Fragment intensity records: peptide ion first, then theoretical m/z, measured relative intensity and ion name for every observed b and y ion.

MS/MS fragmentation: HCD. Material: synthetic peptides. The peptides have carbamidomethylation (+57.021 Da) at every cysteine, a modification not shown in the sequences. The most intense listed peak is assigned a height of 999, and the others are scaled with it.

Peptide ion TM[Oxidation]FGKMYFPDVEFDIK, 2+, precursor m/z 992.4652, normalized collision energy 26
[147.113,250] = y1+
[249.090,375] = b2+
[260.197,500] = y2+
[522.292,250] = y4+
[712.316,250] = b6+
[750.403,250] = y6+
[862.870,250] = b14++
[868.424,250] = y14++
[875.379,375] = b7+
[962.483,999] = y8+
[1022.447,624] = b8+
[1109.551,500] = y9+
[1272.615,500] = y10+
[1403.655,375] = y11+

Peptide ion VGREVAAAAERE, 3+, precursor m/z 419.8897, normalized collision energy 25
[148.060,30] = y1+
[221.624,20] = b4++
[252.624,250] = y4++
[271.158,110] = b5++
[288.143,410] = y5++
[304.162,170] = y2+
[306.677,220] = b6++
[313.198,40] = b3+
[323.661,150] = y6++
[342.195,170] = b7++
[359.180,20] = y7++
[377.714,60] = b8++
[433.204,440] = y3+
[442.241,120] = b4+
[504.241,999] = y4+
[541.309,180] = b5+
[551.286,10] = y10++
[555.804,10] = b11++
[575.278,729] = y5+
[579.797,220] = y11++
[612.346,400] = b6+
[646.315,360] = y6+
[683.383,330] = b7+
[717.353,60] = y7+
[754.421,80] = b8+

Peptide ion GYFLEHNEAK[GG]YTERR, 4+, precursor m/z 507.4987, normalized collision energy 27
[166.114,30] = y2++
[221.092,60] = b2+
[368.160,20] = b3+
[473.236,100] = y10+++
[516.250,90] = y11+++
[519.278,20] = y7++
[553.945,280] = y12+++
[583.799,20] = y8++
[602.968,999] = y13+++
[640.821,90] = y9++
[657.322,10] = y14+++
[709.350,140] = y10++
[773.871,170] = y11++
[830.414,20] = y12++

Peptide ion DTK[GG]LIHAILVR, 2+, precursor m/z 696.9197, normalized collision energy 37
[175.119,330] = y1+
[274.187,80] = y2+
[354.729,50] = y6++
[387.271,120] = y3+
[459.220,180] = b3+
[500.355,140] = y4+
[571.393,410] = y5+
[572.304,80] = b4+
[588.882,90] = y9++
[639.406,60] = y10++
[708.452,999] = y6+
[821.536,809] = y7+
[893.484,40] = b7+
[934.620,579] = y8+
[1176.758,70] = y9+

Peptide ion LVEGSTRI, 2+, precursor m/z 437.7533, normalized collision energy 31
[213.160,150] = b2+
[288.203,20] = y2+
[381.211,10] = y7++
[389.251,20] = y3+
[476.283,30] = y4+
[533.304,320] = y5+
[662.347,999] = y6+
[761.415,160] = y7+

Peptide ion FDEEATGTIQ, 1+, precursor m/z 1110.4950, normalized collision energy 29
[147.076,848] = y1+
[260.160,999] = y2+
[263.103,584] = b2+
[361.208,94] = y3+
[392.145,792] = b3+
[418.230,302] = y4+
[519.277,923] = y5+
[521.188,923] = b4+
[590.314,302] = y6+
[592.225,942] = b5+
[693.273,679] = b6+
[719.357,57] = y7+
[750.294,358] = b7+
[848.400,19] = y8+
[851.342,547] = b8+
[964.426,151] = b9+